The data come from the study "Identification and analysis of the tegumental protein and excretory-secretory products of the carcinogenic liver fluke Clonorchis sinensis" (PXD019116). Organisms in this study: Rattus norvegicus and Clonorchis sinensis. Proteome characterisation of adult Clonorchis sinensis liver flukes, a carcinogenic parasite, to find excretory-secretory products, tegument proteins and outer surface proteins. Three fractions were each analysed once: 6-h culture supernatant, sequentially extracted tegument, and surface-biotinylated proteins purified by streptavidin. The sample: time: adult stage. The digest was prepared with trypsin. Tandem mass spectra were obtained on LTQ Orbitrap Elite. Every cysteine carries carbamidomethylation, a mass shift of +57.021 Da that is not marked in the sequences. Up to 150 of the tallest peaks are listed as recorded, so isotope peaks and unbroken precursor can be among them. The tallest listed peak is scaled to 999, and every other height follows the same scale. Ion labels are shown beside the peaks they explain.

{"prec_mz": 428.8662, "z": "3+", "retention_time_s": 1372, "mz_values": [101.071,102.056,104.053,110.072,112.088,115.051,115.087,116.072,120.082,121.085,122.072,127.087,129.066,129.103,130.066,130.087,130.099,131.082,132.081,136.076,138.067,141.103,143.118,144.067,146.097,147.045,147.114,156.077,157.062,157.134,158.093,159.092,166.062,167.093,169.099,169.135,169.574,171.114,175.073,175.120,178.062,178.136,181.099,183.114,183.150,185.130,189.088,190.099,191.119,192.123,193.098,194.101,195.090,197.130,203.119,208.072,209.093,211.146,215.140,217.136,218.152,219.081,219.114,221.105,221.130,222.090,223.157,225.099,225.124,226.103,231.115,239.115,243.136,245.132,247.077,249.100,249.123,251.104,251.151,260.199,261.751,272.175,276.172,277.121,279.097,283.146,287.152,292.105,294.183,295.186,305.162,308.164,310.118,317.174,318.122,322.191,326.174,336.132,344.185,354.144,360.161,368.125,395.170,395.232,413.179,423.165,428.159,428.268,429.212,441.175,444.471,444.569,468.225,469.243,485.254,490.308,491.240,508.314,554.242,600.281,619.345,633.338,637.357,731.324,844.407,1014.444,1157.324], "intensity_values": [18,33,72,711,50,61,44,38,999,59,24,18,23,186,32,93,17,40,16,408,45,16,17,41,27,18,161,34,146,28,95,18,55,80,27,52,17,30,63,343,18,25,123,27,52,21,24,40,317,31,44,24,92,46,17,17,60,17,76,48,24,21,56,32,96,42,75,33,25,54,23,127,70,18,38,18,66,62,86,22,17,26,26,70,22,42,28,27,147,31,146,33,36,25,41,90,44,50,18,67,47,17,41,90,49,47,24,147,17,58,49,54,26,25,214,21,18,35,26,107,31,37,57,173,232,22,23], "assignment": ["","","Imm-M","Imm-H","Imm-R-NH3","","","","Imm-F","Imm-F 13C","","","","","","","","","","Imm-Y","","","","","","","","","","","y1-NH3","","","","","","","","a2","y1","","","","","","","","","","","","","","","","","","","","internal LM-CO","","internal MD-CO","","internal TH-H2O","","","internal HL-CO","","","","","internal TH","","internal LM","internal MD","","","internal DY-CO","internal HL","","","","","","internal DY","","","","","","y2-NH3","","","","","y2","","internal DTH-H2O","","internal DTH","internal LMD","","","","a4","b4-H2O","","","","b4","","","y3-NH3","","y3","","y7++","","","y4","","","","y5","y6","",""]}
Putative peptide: SDTHLMDYFR
Certainty: high, 99%
Modified residues: none | Chemical formula: C56H81N15O18S | Calculated mass: 1283.5605 Da | Explained intensity: 51% | Bond coverage: 7 of 9 | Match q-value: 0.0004 | From protein: NADH dehydrogenase [ubiquinone] 1 alpha subcomplex subunit 6 (CLF_113107, H2KVT6) | Observed mass: 1283.577 Da | Order not shown by the fragments: S1-T3